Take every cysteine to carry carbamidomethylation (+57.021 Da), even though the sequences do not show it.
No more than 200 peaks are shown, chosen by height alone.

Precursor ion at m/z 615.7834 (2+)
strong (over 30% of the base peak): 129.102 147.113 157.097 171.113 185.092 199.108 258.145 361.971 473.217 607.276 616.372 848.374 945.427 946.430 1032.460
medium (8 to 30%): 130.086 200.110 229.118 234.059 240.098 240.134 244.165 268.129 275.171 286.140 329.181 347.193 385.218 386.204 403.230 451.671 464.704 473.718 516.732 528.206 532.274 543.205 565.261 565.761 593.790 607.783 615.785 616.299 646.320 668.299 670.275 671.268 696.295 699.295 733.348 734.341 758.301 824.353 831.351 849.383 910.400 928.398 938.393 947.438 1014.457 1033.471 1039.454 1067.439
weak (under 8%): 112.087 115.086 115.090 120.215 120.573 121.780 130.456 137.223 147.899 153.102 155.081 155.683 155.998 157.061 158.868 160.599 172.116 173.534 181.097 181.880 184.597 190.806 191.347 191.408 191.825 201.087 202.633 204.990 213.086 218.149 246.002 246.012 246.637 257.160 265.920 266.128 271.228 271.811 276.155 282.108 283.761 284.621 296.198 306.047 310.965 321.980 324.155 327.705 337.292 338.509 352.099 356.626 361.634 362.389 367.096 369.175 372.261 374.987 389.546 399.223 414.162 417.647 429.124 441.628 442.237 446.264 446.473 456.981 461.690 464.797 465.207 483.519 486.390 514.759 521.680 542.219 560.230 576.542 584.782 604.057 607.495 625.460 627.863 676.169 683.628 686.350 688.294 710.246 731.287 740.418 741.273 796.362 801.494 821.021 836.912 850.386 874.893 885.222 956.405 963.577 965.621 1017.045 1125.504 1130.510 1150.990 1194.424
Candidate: TPSPN(deam)SNEQQK
Est. probability: 0.85
Not ruled out: TPSPNSN(deam)EQQK - 0.15
Same sequence; the site is what is uncertain.
Mods: deamidation on N5 | Monoisotopic mass: 1229.5524 Da | Share of listed intensity explained: 60% | Backbone bonds with an ion: 10 of 10 | Source protein: Differentially expressed in FDCP 6 homolog (DEF6, Q9H4E7) | Protein positions: 595-605 | Precursor neutral mass: 1229.552 Da | Residues whose order the peaks leave open: none
Ions assigned, taking the likeliest candidate:
  945.427 y8
  199.108 b2
  473.217 y8^2+
  171.113 a2
  1032.460 y9
  848.374 y7
  607.276 p-NH3^2+
  185.092 internal PS
  946.430 y8 13C
  157.097 internal PS-CO
  258.145 a3
  129.102 y1-H2O
  147.113 y1
  286.140 b3
  473.718 y8^2+ 13C
  938.393 b9-H2O
  733.348 y6
  928.398 y8-NH3
  130.086 y1-NH3
  516.732 y9^2+
  386.204 y3-NH3
  1033.471 y9 13C
  831.351 y7-NH3
  385.218 y3-H2O
  275.171 y2
  849.383 y7 13C
  268.129 b3-H2O
  607.783 p-NH3^2+ 13C
  565.261 y10^2+
  615.785 p^2+
  947.438 y8 13C2
  532.274 y4
  464.704 y8-NH3^2+
  1014.457 y9-H2O
  403.230 y3
  646.320 y5
  200.110 b2 13C
  565.761 y10^2+ 13C
  543.205 internal PN(deam)SNE
  671.268 internal PN(deam)SNEQ
  699.295 b7
  414.162 internal PN(deam)SN
  850.386 y7 13C2
  465.207 y8-NH3^2+ 13C
  257.160 y2-H2O
  213.086 internal PN(deam)
  956.405 b9
  181.097 b2-H2O
  172.116 a2 13C

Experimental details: The sample under study is from Homo sapiens. The sample: clinical group: histologically normal; time: adult; material: CD8+ T cells; extract: SDS-PAGE gel protein fractionation; method: gel fractionation, LTQ Orbitrap Elite; fraction: 10. The proteins underwent trypsin digestion. Frag. method: HCD.